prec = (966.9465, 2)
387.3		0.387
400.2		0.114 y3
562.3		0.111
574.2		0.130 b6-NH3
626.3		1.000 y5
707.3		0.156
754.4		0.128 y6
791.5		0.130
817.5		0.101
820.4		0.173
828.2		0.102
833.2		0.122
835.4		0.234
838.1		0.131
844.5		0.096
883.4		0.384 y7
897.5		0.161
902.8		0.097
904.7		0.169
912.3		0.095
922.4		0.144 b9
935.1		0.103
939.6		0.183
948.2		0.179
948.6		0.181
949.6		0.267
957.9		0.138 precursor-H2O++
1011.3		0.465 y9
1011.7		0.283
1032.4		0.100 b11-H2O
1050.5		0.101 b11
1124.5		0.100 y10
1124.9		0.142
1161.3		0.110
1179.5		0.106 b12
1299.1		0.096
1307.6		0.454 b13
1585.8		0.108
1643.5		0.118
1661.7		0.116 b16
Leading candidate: TATSDDFALGAEQPEQPR
Estimated confidence: 90%
Chemical formula: C81H125N23O32 | Theoretical neutral mass: 1931.8861 Da | Explained intensity: 46% | Bonds covered: 7 of 17 | Source protein: Integrin alpha-2 domain-containing protein (AB1Y20_017325, A0AB34JKY4) | Residues: 965-982 | Precursor neutral mass: 1931.878 Da | Order not shown by the fragments: T1-A8, G10-A11, P14-E15, P17-R18

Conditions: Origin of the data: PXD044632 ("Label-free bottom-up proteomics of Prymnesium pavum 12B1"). The sample analysed here came from Prymnesium parvum. Experimental condition: strain: 12B1; material: lyophilized cell pellet; extract: tryptic peptides (urea/SDS lysate). The proteins underwent trypsin digestion. Mass spectrometer: Orbitrap Fusion. Fragmentation method: CID. Fragment masses are of low resolution, good to about 0.5 m/z.